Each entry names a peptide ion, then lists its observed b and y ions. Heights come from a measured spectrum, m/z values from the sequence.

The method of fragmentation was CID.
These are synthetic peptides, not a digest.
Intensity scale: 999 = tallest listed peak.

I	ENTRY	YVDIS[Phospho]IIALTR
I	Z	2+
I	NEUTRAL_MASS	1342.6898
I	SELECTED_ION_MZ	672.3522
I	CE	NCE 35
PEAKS
> 460.288=999 (y4)
> 573.372=729 (y5)
> 1081.565=729 (y9)
> 853.454=599 (y7)
> 276.167=470 (y2)
> 541.286=450 (y9++)
> 378.166=390 (b3)
> 389.251=340 (y3)
> 483.773=340 (y8++)
> 590.820=320 (y10++)
> 966.538=300 (y8)
> 1169.585=270 (b10)
> 491.250=240 (b4)
> 263.139=220 (b2)
> 658.248=210 (b5)
> 771.332=160 (b6)
> 427.231=150 (y7++)
> 686.456=150 (y6)
> 884.417=140 (b7)
> 1068.538=130 (b9)
> 343.732=100 (y6++)
> 955.454=50 (b8)
> 287.190=40 (y5++)
> 1180.634=20 (y10)

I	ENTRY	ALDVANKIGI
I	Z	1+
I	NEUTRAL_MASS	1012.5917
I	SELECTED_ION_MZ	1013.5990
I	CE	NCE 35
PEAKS
> 825.483=999 (b8)
> 882.504=170 (b9)
> 712.399=150 (b7)
> 584.304=70 (b6)
> 714.451=60 (y7)
> 470.261=50 (b5)
> 615.382=50 (y6)
> 430.302=30 (y4)
> 544.345=30 (y5)
> 399.224=20 (b4)
> 829.478=20 (y8)
> 300.155=10 (b3)

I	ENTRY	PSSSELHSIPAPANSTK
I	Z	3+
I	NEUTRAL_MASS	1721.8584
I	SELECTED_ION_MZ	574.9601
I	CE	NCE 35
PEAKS
> 785.415=999 (y8)
> 469.733=310 (b9++)
> 393.211=300 (y8++)
> 413.190=300 (b8++)
> 617.325=210 (y6)
> 769.894=200 (y15++)
> 813.410=170 (y16++)
> 369.674=140 (b7++)
> 938.458=130 (b9)
> 618.341=110 (y12++)
> 985.531=50 (y10)
> 309.166=40 (y6++)
> 488.199=40 (b5)
> 825.374=40 (b8)
> 553.777=30 (b11++)
> 561.799=30 (y11++)
> 688.362=30 (y7)
> 898.499=30 (y9)
> 185.092=20 (b2)
> 449.753=20 (y9++)
> 601.283=20 (b6)
> 726.378=20 (y14++)
> 738.342=20 (b7)
> 518.259=10 (b10++)

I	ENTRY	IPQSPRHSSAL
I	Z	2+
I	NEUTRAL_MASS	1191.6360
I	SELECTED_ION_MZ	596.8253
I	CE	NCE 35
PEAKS
> 540.283=999 (y10++)
> 531.278=202 (b10++)
> 854.448=117 (y8)
> 767.416=96 (y7)
> 982.506=85 (y9)
> 491.757=53 (y9++)
> 670.363=53 (y6)
> 495.759=42 (b9++)
> 339.203=21 (b3)
> 408.727=21 (b7++)
> 426.235=21 (b4)
> 452.243=21 (b8++)
> 514.262=21 (y5)
> 816.448=21 (b7)
> 1079.559=11 (y10)

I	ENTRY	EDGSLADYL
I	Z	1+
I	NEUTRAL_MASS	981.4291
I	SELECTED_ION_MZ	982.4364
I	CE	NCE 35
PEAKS
> 851.342=999 (b8)
> 688.278=320 (b7)
> 573.251=100 (b6)
> 502.214=70 (b5)
> 738.367=60 (y7)
> 594.313=40 (y5)
> 481.229=20 (y4)
> 681.345=20 (y6)
> 295.165=10 (y2)
> 853.394=10 (y8)

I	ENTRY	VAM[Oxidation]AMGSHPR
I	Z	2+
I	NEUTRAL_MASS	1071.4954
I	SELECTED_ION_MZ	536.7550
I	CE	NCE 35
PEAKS
> 449.699=999 (b9++)
> 451.702=380 (y8++)
> 553.284=380 (y5)
> 272.172=260 (y2)
> 487.221=190 (y9++)
> 520.226=180 (b5)
> 684.325=180 (y6)
> 755.362=180 (y7)
> 801.338=180 (b8)
> 389.185=80 (b4)
> 496.263=80 (y4)
> 409.231=70 (y3)
> 318.148=60 (b3)
> 902.397=50 (y8)
> 175.119=20 (y1)
> 898.391=20 (b9)
> 577.247=10 (b6)
> 664.279=10 (b7)

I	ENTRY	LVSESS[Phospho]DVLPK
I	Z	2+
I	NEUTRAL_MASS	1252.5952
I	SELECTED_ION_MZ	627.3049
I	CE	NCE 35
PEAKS
> 1041.450=999 (y9)
> 244.166=629 (y2)
> 1010.444=490 (b9)
> 521.229=330 (y9++)
> 570.763=270 (y10++)
> 357.250=230 (y3)
> 213.160=220 (b2)
> 456.318=190 (y4)
> 825.375=190 (y7)
> 286.176=110 (y5++)
> 738.343=110 (y6)
> 897.360=110 (b8)
> 429.234=100 (b4)
> 571.345=90 (y5)
> 798.292=80 (b7)
> 1107.497=80 (b10)
> 300.192=70 (b3)
> 1140.518=70 (y10)
> 516.266=50 (b5)
> 413.191=40 (y7++)
> 683.265=30 (b6)
> 954.418=30 (y8)

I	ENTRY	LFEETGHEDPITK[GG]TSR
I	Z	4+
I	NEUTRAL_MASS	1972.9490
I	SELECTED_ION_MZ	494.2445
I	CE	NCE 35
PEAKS
> 458.764=999 (y7++)
> 571.939=869 (y14+++)
> 620.962=400 (y15+++)
> 529.725=290 (b9++)
> 485.911=190 (y12+++)
> 706.384=180 (y5)
> 353.696=170 (y5++)
> 261.160=160 (b2)
> 578.251=130 (b10++)
> 363.199=100 (y3)
> 605.337=70 (y4)
> 634.793=70 (b11++)
> 262.151=60 (y2)
> 303.172=50 (y4++)
> 728.363=40 (y12++)
> 792.884=40 (y13++)
> 390.202=30 (b3)
> 433.221=30 (y10+++)
> 472.211=30 (b8++)
> 175.119=20 (y1)
> 344.521=20 (y8+++)
> 537.927=20 (b13+++)
> 580.799=20 (y9++)
> 677.839=20 (y11++)
> 685.317=20 (b12++)
> 182.103=10 (y3++)
> 407.690=10 (b7++)
> 452.229=10 (y11+++)
> 516.278=10 (y8++)
> 571.609=10 (b14+++)
> 600.620=10 (b15+++)
> 649.328=10 (y10++)
> 677.314=10 (b6)
> 1058.443=10 (b9)
> 1155.495=10 (b10)

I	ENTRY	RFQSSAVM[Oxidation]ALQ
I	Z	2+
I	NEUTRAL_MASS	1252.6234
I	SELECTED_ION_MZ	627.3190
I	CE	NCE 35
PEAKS
> 554.284=999 (b10++)
> 1107.562=700 (b10)
> 497.742=609 (b9++)
> 776.405=230 (b7)
> 994.477=230 (b9)
> 478.233=138 (y4)
> 260.160=103 (y2)
> 923.440=103 (b8)
> 432.235=69 (b3)
> 462.224=69 (b8++)
> 577.301=46 (y5)
> 606.299=46 (b5)
> 677.337=46 (b6)
> 331.198=34 (y3)
> 519.267=34 (b4)
> 822.403=34 (y8)
> 304.177=23 (b2)
> 648.339=23 (y6)
> 735.371=23 (y7)
> 388.706=11 (b7++)

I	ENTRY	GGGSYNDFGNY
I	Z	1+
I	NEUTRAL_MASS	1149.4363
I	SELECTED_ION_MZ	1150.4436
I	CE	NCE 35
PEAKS
> 969.370=999 (b10)
> 798.305=769 (b8)
> 651.237=390 (b7)
> 855.327=390 (b9)
> 729.284=330 (y6)
> 615.241=210 (y5)
> 892.347=210 (y7)
> 1036.401=190 (y9)
> 500.214=90 (y4)
> 536.210=80 (b6)
> 979.379=70 (y8)
> 422.167=20 (b5)
> 1093.422=20 (y10)

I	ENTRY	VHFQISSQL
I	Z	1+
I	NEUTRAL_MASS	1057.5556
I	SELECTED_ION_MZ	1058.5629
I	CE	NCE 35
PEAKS
> 927.468=999 (b8)
> 625.346=519 (b5)
> 512.262=190 (b4)
> 712.378=160 (b6)
> 822.436=140 (y7)
> 799.410=100 (b7)
> 384.203=80 (b3)
> 675.367=70 (y6)
> 959.495=70 (y8)
> 547.309=40 (y5)
> 434.225=20 (y4)

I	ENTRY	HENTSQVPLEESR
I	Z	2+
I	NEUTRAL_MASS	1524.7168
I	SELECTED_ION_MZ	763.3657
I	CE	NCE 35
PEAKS
> 796.358=999 (b7)
> 730.373=929 (y6)
> 829.441=110 (y7)
> 697.290=100 (b6)
> 1006.495=50 (b9)
> 520.236=30 (y4)
> 569.231=20 (b5)
> 676.310=20 (b12++)
> 957.500=20 (y8)
> 1044.532=20 (y9)
> 1135.538=20 (b10)
> 633.320=10 (y5)
> 694.836=10 (y12++)
> 1264.580=10 (b11)

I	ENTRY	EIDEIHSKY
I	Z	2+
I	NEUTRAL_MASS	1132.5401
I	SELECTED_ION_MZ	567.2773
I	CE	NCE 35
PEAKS
> 476.740=999 (b8++)
> 534.267=999 (y4)
> 397.208=583 (y3)
> 891.421=583 (y7)
> 737.346=333 (b6)
> 182.081=250 (y1)
> 446.214=250 (y7++)
> 647.351=250 (y5)
> 952.473=250 (b8)
> 310.176=166 (y2)
> 388.701=166 (y6++)
> 487.203=166 (b4)
> 502.756=166 (y8++)
> 776.394=166 (y6)
> 824.378=83 (b7)